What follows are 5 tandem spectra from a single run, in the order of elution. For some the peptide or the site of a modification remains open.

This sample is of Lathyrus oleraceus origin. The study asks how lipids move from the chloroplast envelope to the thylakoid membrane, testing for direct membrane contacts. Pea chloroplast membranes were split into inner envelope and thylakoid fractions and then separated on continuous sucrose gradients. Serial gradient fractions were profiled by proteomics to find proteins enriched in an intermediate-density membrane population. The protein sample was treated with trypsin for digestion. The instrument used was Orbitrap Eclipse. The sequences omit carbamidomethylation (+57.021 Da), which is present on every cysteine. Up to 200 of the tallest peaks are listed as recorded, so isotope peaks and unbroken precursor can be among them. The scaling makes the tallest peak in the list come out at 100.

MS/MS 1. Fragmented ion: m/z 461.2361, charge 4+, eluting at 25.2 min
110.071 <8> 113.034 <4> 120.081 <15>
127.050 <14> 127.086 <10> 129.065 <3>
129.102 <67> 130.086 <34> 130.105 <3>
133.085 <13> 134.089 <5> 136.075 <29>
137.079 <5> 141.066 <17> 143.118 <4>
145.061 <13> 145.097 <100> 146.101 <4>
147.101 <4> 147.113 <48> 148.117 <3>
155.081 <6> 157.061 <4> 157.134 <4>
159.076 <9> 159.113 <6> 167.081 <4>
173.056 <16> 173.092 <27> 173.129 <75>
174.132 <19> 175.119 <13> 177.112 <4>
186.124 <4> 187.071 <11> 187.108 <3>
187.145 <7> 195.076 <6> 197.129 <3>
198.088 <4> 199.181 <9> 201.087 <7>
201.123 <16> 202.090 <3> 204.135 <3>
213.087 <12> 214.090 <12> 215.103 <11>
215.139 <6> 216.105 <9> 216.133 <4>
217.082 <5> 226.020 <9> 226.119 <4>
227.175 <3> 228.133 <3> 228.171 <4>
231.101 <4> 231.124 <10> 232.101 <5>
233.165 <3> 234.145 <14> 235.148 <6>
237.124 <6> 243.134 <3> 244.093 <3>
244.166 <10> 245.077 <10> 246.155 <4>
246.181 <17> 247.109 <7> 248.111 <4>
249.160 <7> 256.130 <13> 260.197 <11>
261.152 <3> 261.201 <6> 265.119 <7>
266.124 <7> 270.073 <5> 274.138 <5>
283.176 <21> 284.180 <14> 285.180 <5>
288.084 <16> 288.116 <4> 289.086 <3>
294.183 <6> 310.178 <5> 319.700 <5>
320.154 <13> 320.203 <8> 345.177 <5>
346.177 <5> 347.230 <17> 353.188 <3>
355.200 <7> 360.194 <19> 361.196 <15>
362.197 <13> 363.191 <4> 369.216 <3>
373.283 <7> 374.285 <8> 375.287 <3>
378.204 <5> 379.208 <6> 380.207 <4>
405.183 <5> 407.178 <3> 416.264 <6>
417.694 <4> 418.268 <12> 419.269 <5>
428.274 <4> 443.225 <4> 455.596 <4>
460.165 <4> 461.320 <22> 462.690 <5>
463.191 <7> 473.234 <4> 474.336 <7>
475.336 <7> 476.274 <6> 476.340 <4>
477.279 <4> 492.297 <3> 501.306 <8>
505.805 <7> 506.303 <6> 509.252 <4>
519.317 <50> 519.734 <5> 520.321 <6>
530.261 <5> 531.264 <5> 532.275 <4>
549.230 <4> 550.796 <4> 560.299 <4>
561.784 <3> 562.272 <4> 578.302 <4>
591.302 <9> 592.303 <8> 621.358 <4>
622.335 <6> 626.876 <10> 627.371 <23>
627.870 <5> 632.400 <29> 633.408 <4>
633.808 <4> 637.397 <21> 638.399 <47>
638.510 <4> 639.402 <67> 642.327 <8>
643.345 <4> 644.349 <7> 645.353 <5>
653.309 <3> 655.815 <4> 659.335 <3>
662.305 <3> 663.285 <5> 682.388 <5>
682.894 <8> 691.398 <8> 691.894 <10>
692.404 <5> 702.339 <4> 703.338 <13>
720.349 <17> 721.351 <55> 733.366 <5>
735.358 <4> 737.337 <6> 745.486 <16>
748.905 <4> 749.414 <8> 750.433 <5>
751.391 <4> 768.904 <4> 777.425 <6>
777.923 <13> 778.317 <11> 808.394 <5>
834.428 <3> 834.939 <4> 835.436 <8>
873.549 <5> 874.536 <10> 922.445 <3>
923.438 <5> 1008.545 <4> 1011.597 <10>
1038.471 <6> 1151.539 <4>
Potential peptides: no confident match

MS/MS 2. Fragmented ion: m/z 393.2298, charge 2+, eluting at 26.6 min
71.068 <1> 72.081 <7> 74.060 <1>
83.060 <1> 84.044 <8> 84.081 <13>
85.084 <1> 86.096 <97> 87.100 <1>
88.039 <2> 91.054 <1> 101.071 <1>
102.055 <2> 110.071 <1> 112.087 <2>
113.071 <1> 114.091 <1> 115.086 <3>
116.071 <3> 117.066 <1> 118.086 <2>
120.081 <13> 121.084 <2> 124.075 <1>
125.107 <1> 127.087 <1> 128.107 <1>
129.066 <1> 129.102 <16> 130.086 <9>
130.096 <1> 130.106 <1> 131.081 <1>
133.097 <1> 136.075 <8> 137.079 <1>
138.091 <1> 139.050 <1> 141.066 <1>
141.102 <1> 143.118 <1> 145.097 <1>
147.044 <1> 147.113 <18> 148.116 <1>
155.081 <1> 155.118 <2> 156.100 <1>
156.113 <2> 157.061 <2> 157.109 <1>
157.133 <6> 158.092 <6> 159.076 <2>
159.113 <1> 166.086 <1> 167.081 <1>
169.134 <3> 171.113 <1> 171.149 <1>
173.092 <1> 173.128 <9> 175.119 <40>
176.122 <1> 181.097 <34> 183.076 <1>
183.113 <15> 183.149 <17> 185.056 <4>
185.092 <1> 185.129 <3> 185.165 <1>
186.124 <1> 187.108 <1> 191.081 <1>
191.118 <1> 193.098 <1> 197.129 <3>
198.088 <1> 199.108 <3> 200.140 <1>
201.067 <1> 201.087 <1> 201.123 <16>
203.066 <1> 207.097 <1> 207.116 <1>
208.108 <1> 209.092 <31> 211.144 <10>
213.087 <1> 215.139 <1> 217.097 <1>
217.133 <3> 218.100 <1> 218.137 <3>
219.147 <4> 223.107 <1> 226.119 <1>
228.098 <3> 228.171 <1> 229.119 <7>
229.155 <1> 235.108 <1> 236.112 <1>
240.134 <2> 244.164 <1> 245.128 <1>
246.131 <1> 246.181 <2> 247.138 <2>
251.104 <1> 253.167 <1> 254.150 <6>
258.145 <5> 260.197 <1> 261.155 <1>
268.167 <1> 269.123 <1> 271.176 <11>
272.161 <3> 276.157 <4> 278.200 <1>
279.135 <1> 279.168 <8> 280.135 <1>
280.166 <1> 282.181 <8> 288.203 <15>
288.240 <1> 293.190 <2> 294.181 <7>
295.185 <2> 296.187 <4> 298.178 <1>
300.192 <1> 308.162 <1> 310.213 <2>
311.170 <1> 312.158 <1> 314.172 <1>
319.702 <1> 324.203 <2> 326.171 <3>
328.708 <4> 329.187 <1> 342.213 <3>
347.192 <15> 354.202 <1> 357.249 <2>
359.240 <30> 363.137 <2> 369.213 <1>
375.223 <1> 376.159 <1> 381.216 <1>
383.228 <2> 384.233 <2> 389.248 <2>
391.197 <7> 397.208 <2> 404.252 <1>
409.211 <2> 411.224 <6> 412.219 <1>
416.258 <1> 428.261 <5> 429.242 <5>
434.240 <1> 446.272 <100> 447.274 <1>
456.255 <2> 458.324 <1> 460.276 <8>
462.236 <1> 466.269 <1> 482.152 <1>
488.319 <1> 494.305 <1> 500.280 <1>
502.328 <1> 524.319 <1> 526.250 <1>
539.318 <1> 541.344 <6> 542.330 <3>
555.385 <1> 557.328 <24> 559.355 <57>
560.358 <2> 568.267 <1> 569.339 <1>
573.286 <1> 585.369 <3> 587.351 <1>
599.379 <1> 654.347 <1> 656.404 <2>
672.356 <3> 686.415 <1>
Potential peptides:
1) EAPVITR, probability 0.35
2) EAPVTIR, probability 0.05
3) another sequence or form, probability 0.60
Two adjacent residues could be the other way round.
Annotation under the best match: 175.119 y(1), 389.248 y(3), 488.319 y(4), 585.369 y(5), 293.190 y(5)++, 656.404 y(6), 328.708 y(6)++, 201.087 b(2), 397.208 b(4), 157.109 y(1)-H2O, 158.092 y(1)-NH3, 319.702 y(6)-H2O++, 183.076 b(2)-H2O, 102.055 a(1), 173.092 a(2), 369.213 a(4), 268.167 internal APV, 310.213 internal PVI, 72.081 immonium V, 74.060 immonium T, 84.044 immonium E-H2O, 86.096 immonium L/I, 112.087 immonium R-NH3, 87.100 immonium L/I 13C, 176.122 y(1) 13C

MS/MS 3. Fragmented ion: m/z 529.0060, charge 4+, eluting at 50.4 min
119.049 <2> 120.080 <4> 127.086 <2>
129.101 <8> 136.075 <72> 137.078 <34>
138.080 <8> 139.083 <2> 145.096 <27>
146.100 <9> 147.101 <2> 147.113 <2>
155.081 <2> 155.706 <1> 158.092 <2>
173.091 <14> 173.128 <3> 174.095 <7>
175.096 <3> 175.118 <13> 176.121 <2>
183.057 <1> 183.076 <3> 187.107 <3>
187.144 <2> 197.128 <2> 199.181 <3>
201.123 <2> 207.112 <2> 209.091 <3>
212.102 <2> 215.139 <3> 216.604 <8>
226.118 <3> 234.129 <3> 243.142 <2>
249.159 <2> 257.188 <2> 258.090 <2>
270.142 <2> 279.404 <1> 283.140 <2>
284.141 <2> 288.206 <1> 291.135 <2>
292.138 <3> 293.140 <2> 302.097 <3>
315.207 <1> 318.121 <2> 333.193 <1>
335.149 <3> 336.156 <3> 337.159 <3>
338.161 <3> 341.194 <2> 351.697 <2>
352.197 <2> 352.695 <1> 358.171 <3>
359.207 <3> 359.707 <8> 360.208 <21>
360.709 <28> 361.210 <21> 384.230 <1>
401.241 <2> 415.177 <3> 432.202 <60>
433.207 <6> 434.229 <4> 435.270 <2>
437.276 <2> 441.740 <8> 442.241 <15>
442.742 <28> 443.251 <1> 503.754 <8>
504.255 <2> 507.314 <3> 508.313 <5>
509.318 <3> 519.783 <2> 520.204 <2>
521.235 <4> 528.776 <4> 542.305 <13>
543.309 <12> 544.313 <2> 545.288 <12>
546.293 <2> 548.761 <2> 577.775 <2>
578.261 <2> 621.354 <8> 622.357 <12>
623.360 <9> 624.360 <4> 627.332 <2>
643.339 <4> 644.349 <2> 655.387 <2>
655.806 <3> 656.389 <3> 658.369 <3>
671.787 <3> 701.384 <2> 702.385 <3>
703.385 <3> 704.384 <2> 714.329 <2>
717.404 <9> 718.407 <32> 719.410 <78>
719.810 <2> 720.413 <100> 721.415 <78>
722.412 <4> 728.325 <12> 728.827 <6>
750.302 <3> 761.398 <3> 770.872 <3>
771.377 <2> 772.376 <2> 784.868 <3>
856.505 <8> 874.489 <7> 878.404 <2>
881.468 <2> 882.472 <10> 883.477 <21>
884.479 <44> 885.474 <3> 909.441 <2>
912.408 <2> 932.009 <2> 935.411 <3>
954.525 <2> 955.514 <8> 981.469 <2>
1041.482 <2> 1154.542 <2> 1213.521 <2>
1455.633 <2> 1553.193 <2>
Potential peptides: unidentified

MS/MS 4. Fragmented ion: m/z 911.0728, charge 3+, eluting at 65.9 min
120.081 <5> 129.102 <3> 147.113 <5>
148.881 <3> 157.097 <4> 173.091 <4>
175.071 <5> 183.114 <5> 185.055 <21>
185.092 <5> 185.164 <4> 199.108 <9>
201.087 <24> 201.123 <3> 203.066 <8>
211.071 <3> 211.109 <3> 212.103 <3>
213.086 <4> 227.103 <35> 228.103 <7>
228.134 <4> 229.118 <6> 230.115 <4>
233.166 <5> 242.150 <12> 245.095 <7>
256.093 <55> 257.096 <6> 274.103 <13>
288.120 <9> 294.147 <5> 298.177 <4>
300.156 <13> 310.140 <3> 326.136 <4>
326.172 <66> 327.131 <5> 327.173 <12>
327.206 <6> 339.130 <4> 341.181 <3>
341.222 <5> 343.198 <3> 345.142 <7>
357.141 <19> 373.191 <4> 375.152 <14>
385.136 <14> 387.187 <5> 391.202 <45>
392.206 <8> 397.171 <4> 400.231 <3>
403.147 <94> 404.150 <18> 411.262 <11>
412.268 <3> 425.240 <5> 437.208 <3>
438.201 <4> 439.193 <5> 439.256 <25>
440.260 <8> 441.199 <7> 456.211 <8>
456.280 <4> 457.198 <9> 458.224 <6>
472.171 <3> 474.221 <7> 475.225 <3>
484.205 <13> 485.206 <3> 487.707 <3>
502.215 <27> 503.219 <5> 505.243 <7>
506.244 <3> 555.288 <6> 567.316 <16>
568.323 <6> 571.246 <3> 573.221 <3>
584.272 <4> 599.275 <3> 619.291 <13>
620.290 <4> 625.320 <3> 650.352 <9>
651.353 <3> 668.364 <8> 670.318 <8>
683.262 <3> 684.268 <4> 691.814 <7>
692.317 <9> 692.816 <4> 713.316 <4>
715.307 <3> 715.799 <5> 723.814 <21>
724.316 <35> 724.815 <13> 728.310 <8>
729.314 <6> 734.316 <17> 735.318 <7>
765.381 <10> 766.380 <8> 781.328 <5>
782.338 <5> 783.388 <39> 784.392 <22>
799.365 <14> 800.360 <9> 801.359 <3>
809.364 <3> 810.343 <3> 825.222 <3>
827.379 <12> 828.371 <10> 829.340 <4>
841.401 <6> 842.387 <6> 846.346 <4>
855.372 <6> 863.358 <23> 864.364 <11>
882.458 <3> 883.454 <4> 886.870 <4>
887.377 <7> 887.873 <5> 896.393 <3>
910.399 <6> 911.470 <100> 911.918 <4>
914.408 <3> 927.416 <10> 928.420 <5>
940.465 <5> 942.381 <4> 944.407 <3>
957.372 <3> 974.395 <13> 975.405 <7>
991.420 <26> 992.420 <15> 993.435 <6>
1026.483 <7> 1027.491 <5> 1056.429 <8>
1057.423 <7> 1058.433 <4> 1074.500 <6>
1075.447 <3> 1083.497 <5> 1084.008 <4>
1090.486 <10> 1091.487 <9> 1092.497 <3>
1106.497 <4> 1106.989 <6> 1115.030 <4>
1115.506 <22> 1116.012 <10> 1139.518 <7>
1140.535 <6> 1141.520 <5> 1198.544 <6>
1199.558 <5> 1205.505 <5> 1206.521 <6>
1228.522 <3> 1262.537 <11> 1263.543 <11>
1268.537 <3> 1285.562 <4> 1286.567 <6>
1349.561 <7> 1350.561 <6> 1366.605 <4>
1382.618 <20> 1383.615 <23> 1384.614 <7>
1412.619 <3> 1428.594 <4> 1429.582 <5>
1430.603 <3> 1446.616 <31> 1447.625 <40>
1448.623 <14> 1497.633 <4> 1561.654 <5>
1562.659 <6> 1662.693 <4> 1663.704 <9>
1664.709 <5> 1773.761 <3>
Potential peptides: no reliable match

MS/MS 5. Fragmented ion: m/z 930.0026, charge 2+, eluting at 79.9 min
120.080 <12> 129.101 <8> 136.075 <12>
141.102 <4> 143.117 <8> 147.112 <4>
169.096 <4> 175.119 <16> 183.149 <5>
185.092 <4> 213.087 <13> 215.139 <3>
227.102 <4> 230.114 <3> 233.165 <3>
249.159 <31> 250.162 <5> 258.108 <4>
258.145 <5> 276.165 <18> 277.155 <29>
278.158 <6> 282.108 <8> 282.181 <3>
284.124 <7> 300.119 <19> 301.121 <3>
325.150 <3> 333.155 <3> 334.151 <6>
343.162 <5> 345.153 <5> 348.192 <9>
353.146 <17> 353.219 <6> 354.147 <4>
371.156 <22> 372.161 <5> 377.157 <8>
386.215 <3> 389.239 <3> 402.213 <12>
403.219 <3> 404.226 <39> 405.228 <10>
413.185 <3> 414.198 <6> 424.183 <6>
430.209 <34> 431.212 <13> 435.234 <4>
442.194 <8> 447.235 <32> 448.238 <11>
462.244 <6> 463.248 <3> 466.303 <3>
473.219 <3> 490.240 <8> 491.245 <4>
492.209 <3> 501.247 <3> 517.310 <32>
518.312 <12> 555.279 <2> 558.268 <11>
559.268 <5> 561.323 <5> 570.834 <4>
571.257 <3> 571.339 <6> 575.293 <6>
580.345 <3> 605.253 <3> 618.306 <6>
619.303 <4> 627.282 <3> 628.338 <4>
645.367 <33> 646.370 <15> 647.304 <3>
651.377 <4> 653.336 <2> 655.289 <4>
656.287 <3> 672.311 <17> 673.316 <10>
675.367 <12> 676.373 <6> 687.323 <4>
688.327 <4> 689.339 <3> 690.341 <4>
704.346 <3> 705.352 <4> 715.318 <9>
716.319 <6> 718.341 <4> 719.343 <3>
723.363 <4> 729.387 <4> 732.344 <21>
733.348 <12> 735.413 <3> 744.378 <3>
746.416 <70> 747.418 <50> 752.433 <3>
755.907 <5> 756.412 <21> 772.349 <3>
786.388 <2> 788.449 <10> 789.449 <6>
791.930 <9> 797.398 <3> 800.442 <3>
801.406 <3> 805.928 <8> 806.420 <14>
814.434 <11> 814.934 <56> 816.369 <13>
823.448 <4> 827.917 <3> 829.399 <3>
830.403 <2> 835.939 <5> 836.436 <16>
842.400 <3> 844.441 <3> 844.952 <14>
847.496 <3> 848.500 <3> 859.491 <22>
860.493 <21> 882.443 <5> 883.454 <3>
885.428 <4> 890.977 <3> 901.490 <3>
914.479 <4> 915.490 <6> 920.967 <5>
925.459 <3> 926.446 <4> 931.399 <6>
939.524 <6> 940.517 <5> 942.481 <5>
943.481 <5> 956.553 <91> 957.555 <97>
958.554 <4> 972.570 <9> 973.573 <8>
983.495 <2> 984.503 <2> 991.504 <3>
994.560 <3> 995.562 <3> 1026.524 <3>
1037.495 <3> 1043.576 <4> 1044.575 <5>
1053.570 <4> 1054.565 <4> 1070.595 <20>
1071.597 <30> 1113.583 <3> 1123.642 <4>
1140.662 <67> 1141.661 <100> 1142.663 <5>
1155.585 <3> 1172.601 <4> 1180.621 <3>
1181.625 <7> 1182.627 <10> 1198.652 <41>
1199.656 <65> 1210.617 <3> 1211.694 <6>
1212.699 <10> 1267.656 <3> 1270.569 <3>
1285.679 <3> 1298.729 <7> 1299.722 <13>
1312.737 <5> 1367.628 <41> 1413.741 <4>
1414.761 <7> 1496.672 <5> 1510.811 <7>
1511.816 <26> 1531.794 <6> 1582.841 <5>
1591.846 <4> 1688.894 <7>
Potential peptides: no confident match